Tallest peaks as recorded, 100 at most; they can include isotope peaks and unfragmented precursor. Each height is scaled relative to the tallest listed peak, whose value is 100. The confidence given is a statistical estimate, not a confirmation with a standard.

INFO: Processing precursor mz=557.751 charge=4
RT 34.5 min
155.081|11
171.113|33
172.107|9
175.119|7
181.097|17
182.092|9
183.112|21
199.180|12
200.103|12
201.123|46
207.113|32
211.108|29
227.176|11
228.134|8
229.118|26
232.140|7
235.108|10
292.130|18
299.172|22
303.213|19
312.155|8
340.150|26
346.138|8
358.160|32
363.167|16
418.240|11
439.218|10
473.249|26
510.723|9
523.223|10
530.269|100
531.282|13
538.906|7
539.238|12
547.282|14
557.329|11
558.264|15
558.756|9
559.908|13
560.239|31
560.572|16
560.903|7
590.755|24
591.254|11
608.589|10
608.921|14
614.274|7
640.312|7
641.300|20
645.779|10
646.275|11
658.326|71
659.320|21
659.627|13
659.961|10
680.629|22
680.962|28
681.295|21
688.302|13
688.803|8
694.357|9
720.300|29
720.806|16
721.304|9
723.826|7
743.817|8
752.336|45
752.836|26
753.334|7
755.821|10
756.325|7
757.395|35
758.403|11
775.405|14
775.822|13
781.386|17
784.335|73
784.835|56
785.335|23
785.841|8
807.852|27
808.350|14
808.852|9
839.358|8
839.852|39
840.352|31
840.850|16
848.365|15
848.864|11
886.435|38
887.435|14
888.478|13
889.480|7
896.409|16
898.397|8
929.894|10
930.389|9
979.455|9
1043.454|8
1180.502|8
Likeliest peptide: GIQAYQGAMQHM[Oxidation]DSFEDRK (near certain)
Mods: oxidation on M12
Formula: C93H142N28O32S2
Theoretical neutral mass: 2226.9786 Da
Intensity explained: 41%
Bond coverage: 15 of 18
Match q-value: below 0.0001
From protein: 3-hydroxy-D-aspartate aldolase (bhcC, A1B8Z1)
Protein positions: 188-206
Protein's organism: Paracoccus denitrificans
Neutral mass: 2226.975 Da
Peak assignments:
ion	m/z
y2	303.21
y3	418.24
y4	547.28
y5	694.36
y6	781.39
y7	896.41
y8	1043.45
y9	1180.50
y9++	590.76
y11++	720.30
y12++	755.82
y13++	784.34
y13+++	523.22
y14++	848.37
y15++	929.89
b2	171.11
b3	299.17
y9-CH4SO++	558.76
y10-H2O++	645.78
y10-NH3++	646.28
y11-CH4SO++	688.30
y12-CH4SO++	723.83
y13-CH4SO++	752.34
y13-NH3++	775.82
y14-H2O++	839.36
y14-NH3++	839.85
int. QAY	363.17
y9++ iso1	591.25
y11-CH4SO++ iso1	688.80
y11++ iso1	720.81
y11++ iso2	721.30
y13-CH4SO++ iso1	752.84
y13-CH4SO++ iso2	753.33
y12++ iso1	756.33
y13++ iso1	784.84
y13++ iso2	785.34
y13++ iso3	785.84
y14-NH3++ iso1	840.35
y14-NH3++ iso2	840.85
y14++ iso1	848.86
y15++ iso1	930.39

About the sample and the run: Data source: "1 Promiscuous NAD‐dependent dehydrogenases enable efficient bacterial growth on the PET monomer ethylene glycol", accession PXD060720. Sample from Paracoccus denitrificans SD1. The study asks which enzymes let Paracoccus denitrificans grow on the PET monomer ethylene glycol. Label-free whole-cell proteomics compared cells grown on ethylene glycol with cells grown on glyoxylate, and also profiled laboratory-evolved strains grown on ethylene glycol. Sample details: material: cells. The protease used was trypsin. The instrument was Orbitrap Exploris 480, and the fragmentation method was HCD.